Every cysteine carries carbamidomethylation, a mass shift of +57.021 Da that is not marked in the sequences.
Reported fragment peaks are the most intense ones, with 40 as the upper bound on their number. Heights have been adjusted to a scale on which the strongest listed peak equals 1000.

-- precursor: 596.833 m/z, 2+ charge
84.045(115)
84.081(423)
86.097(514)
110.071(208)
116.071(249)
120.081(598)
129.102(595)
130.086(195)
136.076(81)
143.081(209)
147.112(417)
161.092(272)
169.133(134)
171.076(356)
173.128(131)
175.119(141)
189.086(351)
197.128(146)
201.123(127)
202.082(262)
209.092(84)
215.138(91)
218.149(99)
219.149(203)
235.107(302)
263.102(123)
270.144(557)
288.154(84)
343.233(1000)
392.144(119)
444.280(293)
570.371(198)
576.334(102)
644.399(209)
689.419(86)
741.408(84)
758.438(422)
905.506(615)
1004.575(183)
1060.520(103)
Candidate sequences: {"STVFNSLTPVK": "secure, 99%"}
Formula: C54H89N13O17
Calculated mass: 1191.6499 Da
Bonds covered: 7 of 10
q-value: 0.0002
Peak assignments:
84.045(115) unassigned
84.081(423) Imm-K-NH3
86.097(514) Imm-L/I
110.071(208) unassigned
116.071(249) unassigned
120.081(598) Imm-F
129.102(595) y1-H2O
130.086(195) y1-NH3
136.076(81) unassigned
143.081(209) unassigned
147.112(417) y1
161.092(272) a2
169.133(134) PV-CO internal
171.076(356) b2-H2O
173.128(131) TV-CO internal
175.119(141) unassigned
189.086(351) b2
197.128(146) PV internal
201.123(127) TV internal
202.082(262) NS internal
209.092(84) unassigned
215.138(91) LT internal
218.149(99) unassigned
219.149(203) unassigned
235.107(302) unassigned
263.102(123) unassigned
270.144(557) b3-H2O
288.154(84) b3
343.233(1000) y3
392.144(119) unassigned
444.280(293) y4
570.371(198) unassigned
576.334(102) unassigned
644.399(209) y6
689.419(86) unassigned
741.408(84) y7-NH3
758.438(422) y7
905.506(615) y8
1004.575(183) y9
1060.520(103) unassigned

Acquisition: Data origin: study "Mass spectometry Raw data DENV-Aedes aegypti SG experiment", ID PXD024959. Organisms in this study: Aedes aegypti and Dengue virus. The peptides come from proteins digested with trypsin.